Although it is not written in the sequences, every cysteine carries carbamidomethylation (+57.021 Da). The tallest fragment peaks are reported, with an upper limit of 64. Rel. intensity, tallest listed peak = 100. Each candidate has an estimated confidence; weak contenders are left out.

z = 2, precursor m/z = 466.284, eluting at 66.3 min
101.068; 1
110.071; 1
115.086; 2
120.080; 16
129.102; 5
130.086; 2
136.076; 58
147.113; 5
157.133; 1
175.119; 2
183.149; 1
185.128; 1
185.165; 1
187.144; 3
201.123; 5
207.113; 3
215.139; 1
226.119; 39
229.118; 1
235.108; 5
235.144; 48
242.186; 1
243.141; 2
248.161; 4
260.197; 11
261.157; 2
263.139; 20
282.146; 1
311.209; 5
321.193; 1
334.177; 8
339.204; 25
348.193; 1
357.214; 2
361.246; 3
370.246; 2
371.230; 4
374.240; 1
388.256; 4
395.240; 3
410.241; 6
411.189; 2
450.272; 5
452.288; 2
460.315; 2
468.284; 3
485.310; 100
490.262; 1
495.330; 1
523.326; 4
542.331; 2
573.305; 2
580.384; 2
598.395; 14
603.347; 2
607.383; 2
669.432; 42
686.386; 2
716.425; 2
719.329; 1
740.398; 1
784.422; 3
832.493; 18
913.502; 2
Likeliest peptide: VYALPQIK
Posterior probability: 99%
Lower-ranked matches: none in contention
Modified residues: none | Elemental formula: C45H74N10O11 | Theoretical neutral mass: 930.5539 Da | Measured neutral mass: 930.553 Da | Order not fixed by the main ion series: none
Fragment annotation:
* 485.310 = y4
* 136.076 = imm. Y
* 235.144 = a2
* 669.432 = y6
* 226.119 = int PQ
* 339.204 = int LPQ
* 263.139 = b2
* 832.493 = y7
* 598.395 = y5
* 260.197 = y2
* 334.177 = b3
* 410.241 = int ALPQ
* 147.113 = y1
* 235.108 = int YA
* 129.102 = y1-H2O
* 371.230 = y3-NH3
* 388.256 = y3
* 207.113 = int YA-CO
* 468.284 = y4-NH3
* 370.246 = y3-H2O
* 130.086 = y1-NH3
* 452.288 = int LPQI
* 157.133 = int AL-CO
* 242.186 = y2-H2O
* 185.128 = int AL
* 348.193 = int YAL

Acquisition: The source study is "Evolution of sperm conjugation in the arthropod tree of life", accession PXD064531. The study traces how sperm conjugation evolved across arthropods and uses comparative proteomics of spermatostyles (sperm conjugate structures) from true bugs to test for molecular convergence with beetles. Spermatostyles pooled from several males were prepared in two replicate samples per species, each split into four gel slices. Recorded for this sample: organism: Cuerna striata; material: spermatostyles (pooled from several males); extract: SDS-PAGE gel slice, in-gel tryptic digest; fraction: gel slice 3. Proteins were cut into peptides with trypsin. Mass spectrometer: Orbitrap Fusion Lumos.